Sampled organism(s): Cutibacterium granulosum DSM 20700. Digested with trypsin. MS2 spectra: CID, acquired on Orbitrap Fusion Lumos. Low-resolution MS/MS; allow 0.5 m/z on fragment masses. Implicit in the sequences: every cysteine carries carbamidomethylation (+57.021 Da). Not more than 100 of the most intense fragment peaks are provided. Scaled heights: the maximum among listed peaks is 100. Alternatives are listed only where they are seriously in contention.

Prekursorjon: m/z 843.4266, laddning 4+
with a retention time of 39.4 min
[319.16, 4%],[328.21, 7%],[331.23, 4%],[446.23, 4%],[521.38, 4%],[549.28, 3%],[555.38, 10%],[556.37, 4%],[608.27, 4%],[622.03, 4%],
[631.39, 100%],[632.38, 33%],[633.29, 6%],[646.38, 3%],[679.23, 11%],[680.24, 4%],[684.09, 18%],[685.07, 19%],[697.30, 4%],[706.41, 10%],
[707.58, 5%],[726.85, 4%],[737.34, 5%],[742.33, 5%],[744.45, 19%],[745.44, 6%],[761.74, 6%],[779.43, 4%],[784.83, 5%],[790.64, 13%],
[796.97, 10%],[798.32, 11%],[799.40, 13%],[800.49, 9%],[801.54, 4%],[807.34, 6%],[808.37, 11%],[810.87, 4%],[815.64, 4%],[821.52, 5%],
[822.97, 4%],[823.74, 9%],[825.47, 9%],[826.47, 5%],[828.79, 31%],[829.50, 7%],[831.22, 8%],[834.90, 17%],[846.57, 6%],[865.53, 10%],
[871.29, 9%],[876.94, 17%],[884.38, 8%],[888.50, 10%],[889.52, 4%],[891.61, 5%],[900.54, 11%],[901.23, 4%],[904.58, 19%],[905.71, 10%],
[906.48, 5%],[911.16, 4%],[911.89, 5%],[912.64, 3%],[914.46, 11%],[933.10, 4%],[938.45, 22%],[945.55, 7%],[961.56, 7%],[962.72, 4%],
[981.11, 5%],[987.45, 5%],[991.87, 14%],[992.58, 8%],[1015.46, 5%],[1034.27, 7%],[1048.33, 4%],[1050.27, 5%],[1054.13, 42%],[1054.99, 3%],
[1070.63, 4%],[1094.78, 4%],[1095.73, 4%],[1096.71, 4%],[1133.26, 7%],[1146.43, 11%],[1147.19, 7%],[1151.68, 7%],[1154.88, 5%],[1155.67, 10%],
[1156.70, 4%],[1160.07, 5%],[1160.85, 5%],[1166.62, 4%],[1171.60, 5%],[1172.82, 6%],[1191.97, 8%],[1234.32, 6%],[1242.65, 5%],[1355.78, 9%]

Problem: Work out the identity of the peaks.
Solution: [(631.39, "y5"), (744.45, "y6"), (904.58, "y7"), (1155.67, "y10"), (796.97, "y15++"), (828.79, "y22+++"), (900.54, "y24+++"), (328.21, "b3"), (888.50, "b8"), (914.46, "b25+++"), (938.45, "b16++ or y25+++"), (991.87, "y26+++ or y18-NH3++"), (632.38, "y5 isotope"), (745.44, "y6 isotope"), (889.52, "b8 isotope"), (905.71, "y7 isotope")]

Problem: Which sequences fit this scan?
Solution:
  VIDACNSQPYSHIHRPGIAVGGHCIPVYPR, 0.98

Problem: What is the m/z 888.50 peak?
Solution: m/z 888.50 is assigned as b8, that is, the first 8 residues (VIDACNSQ), charge 1+.